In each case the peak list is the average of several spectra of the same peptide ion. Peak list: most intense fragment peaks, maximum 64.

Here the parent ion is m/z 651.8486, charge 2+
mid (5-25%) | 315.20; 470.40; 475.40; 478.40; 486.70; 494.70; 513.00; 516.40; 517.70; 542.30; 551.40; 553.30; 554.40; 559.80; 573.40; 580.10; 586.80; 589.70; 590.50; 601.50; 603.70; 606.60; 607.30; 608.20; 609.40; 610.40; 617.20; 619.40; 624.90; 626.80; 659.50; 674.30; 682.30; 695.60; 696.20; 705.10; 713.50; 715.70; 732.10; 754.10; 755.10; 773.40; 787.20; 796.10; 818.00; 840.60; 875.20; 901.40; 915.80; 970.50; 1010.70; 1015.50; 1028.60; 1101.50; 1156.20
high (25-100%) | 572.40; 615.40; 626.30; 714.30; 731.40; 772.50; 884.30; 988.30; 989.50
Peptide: NSISELSPSLQK 0.99
Mods: none
Calculated monoisotopic mass: 1301.6827 Da
Cleavages seen: 8 of 11
Protein: PX domain-containing protein C1450.12 (SPCC1450.12, Q9Y7N9)
Protein positions: 374-385
Species: Schizosaccharomyces pombe
Annotated peaks: y5 at 572.40; y7 at 772.50; b7 at 731.40; b7-NH3 at 714.30; b6-H2O at 626.30; b3 at 315.20; y5+i at 573.40; y8 at 901.40; y6 at 659.50; b10 at 1028.60; y7+i at 773.40; y5-H2O at 554.40; y4 at 475.40; b10-H2O at 1010.70; y10²⁺ at 551.40

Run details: The analysed material came from Schizosaccharomyces pombe. For these spectra the fragmentation method was CID. Fragments were measured at unit resolution, so match them within 0.5 m/z.